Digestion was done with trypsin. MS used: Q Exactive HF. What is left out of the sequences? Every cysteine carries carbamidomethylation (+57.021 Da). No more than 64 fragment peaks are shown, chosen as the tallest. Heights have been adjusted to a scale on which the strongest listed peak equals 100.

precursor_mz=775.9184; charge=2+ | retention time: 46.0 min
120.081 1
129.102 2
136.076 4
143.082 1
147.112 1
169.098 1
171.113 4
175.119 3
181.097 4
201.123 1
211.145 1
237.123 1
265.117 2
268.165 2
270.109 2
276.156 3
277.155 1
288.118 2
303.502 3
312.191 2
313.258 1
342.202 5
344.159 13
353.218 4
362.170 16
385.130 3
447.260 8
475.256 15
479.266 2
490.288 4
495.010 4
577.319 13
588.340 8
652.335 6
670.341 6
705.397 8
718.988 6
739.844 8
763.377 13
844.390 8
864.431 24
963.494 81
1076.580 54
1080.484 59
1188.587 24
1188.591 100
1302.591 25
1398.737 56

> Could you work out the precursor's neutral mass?
Evaluating 2 × (m/z − 1.00728) gives 1549.822 Da.

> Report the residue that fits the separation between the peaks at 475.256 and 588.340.
The separation is 113.084, consistent with leucine or isoleucine (L/I) at residue mass 113.084.

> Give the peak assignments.
y9 at 963.494, y10 at 1076.580, y8 at 864.431, b3 at 362.170, b4 at 475.256, y5 at 577.319, b3-H2O at 344.159, y7 at 763.377, b5 at 588.340, a4 at 447.260, Y immonium at 136.076, a2 at 171.113, y4 at 490.288, b2-H2O at 181.097, y2 at 276.156, internal TY at 265.117, internal TAD at 288.118, internal TAD-H2O at 270.109, y1-H2O at 129.102, internal YL at 277.155, internal VT at 201.123, y1 at 147.112, internal TY-CO at 237.123

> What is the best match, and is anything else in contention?
PTYLIVTADSTIEK
Est. probability: 0.99